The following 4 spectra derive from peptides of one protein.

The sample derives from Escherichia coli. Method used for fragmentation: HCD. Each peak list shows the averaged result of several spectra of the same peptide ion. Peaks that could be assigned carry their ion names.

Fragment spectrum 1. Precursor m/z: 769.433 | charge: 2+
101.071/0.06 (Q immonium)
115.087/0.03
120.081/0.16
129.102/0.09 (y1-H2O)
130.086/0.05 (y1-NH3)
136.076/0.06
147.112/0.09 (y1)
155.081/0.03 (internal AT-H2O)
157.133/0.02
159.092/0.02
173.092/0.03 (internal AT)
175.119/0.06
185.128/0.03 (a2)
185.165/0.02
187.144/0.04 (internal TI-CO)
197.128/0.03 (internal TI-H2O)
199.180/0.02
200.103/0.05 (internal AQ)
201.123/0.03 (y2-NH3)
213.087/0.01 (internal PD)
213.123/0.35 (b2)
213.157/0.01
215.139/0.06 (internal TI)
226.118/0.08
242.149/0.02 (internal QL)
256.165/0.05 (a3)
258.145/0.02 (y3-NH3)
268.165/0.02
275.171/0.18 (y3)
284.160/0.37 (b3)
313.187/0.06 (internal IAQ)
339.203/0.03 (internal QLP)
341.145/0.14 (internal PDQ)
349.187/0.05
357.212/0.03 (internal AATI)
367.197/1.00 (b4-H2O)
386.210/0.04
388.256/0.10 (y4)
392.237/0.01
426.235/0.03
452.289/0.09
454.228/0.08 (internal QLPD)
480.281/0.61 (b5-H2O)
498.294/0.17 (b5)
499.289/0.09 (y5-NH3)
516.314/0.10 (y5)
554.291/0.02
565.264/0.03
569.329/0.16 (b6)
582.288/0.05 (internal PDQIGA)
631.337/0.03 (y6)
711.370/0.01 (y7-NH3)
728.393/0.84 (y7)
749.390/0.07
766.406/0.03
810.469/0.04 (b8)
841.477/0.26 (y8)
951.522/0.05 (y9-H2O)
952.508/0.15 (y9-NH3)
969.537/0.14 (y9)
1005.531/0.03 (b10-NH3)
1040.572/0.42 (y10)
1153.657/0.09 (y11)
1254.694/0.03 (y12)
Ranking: {"(fo)-LAATIAQLPDQIGAK": "secure, 99%"}

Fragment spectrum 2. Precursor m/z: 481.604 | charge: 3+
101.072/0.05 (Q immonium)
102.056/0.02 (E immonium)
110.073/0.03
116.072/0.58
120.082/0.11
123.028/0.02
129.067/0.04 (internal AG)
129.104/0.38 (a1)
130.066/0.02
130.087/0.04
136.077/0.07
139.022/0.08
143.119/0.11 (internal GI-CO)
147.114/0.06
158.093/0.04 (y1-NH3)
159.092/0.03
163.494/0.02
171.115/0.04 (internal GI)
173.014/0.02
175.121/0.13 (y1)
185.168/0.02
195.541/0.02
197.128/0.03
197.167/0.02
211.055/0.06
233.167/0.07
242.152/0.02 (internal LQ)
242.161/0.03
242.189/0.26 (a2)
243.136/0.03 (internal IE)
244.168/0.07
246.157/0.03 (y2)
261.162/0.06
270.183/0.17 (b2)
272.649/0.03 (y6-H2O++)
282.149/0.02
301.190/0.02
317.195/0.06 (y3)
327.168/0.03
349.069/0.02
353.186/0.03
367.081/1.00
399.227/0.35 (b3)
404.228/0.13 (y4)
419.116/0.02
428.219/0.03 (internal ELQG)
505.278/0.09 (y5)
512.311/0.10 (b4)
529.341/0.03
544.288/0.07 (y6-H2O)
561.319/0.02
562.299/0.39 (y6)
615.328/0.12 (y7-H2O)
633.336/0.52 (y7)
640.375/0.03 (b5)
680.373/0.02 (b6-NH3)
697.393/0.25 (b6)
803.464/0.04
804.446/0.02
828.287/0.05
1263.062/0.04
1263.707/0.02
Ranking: {"(cam)-VIELQGIAGTSAAR": "secure, 99%"}

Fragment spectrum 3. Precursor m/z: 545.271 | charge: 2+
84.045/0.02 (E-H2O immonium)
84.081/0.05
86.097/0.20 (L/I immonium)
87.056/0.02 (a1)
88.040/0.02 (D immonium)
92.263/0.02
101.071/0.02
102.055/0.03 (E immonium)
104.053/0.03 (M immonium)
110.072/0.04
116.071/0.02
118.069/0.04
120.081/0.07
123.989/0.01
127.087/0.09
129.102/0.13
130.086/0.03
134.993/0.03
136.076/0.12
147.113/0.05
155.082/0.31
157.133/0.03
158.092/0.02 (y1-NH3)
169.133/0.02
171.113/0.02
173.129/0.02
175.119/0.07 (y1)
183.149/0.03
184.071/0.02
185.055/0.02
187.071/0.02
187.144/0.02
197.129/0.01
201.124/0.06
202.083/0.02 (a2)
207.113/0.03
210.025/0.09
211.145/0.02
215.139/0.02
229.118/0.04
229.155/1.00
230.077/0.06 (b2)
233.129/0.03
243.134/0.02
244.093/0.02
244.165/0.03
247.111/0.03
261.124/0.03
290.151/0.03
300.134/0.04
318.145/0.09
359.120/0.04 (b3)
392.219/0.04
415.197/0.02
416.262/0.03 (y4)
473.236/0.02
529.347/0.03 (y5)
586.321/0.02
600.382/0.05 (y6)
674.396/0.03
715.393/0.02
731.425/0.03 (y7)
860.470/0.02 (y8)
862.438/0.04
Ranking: {"NDEMALGALR": "secure, 99%"}

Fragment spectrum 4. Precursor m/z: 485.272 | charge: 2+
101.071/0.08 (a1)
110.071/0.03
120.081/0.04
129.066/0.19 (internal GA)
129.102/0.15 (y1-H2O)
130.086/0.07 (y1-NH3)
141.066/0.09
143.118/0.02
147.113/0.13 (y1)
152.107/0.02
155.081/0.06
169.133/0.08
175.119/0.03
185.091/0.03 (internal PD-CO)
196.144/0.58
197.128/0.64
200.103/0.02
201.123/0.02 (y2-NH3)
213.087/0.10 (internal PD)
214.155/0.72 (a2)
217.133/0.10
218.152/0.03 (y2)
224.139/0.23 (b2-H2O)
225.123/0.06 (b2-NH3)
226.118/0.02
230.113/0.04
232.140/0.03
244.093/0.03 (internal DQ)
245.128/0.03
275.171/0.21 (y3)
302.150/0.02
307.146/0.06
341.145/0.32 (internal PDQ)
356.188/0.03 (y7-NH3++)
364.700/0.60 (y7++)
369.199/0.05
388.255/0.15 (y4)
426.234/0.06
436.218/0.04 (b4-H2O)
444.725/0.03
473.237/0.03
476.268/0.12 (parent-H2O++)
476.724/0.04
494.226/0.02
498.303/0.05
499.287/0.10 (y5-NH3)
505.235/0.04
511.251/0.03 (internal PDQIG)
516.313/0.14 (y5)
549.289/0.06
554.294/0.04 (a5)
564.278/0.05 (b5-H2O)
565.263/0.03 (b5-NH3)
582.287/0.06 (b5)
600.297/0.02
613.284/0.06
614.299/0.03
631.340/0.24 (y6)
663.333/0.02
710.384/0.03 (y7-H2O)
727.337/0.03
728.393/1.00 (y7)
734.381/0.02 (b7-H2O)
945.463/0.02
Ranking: {"QLPDQIGAK": "secure, 99%"}

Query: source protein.
Ribose import binding protein RbsB (rbsB, P02925).

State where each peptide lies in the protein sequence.
VIELQGIAGTSAAR (151-164), NDEMALGALR (215-224), LAATIAQLPDQIGAK (254-268), QLPDQIGAK (260-268).

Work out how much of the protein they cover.
Residue count: 39 covered of 296 total (13%).